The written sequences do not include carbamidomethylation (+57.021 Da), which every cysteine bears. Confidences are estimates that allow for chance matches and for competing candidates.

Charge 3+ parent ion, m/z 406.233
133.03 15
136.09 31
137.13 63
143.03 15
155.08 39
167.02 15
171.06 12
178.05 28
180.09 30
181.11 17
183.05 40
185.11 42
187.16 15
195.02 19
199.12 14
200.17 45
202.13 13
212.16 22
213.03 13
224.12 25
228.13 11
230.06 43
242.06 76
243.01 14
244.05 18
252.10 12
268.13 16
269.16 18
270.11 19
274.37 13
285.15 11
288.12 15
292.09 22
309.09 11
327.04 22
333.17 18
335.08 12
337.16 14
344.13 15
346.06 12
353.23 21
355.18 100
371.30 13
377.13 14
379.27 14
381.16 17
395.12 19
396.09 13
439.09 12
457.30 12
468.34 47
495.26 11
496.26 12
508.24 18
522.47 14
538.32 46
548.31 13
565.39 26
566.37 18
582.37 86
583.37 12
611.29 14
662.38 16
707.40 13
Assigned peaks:
155.08 y1
269.16 y2
538.32 y5
381.16 y7++
495.26 y9++
228.13 b2
137.13 y1-H2O
200.17 a2
Sequence: NILDSK(+8)PTANK(+8)
Confidence in the match: 0.99
Competing matches: n/a
Mods: a heavy SILAC label on K6 and a heavy SILAC label on K11
Formula: C39[13C]12H89N11[15N]4O18
Monoisotopic mass: 1215.6794 Da
Explained intensity: 17%
Backbone bonds with an ion: 5 of 10
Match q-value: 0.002
Observed mass: 1215.677 Da

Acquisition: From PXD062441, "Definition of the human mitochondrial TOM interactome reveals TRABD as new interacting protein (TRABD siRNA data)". The sample was taken from Homo sapiens. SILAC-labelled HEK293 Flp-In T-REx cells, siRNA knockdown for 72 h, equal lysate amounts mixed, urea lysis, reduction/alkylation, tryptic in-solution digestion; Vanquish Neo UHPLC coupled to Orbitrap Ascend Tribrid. The sample: strain: HEK293 Flp-In T-REx; material: whole cell lysate; medium: SILAC DMEM high glucose with 10% dialyzed FBS; time: 72 h after siRNA transfection; silac mix: TRABD siRNA versus non-targeting siRNA. Digestion was done with trypsin. MS instrument: Orbitrap Ascend | fragmentation: HCD. Expect fragment mass errors of up to 0.5 m/z.